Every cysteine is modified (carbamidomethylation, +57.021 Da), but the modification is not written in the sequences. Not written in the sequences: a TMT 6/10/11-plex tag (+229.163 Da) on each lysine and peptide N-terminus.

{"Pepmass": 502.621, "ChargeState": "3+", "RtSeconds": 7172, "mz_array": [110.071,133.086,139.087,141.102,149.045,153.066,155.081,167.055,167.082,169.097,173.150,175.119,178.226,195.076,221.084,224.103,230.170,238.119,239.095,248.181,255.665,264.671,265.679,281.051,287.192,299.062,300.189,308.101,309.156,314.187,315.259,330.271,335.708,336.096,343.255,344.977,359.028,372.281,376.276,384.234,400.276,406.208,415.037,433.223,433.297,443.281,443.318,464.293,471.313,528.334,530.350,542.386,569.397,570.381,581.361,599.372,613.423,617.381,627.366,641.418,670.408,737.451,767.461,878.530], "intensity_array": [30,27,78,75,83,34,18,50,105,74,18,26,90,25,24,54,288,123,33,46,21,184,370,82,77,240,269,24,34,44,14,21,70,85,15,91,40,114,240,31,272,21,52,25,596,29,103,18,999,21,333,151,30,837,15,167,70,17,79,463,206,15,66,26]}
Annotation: y1 +K (376.276) | y2 +G (433.297) | y3 +P (530.350) | y3^2 (265.679) | y6^2 +PAS(ph) (433.223) | b1 +G (287.192) | b2 +L (400.276) | b3 +A (471.313) | b4 +V (570.381) | b5 +A (641.418) | y4-98 (599.372) | y4-98^2 (300.189) | y5-98 (670.408) | y5-98^2 (335.708) | y6-98 (767.461) | y6-98^2 (384.234) | b8-98 (878.530) | a2 (372.281) | a3 (443.318) | a4 (542.386) | a5 (613.423) | AP-28 internal (141.102) | PG internal (155.081) | AP internal (169.097) | PAS(ph) internal (336.096) | intact tag (230.170)
Plausible peptides:
- GLAVAPAS(ph)PGK | 99%
Mods: phosphorylation on S8
Intensity explained: 76%
Cleavages seen: 8 of 10
Precursor neutral mass: 1504.841 Da

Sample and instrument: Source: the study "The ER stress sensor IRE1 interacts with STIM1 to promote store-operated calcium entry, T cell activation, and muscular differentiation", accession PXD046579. This one is from Mus musculus. Sample details: strain: mouse embryonic fibroblasts; material: cells; medium: 25 mM glucose medium; extract: Fe-NTA phosphopeptide enrichment; mixed genotypes: IRE1 knockout and IRE1 knockout with IRE1-HA re-expression. Proteins were digested with trypsin. Note that the data were acquired on Orbitrap Fusion Lumos with HCD fragmentation.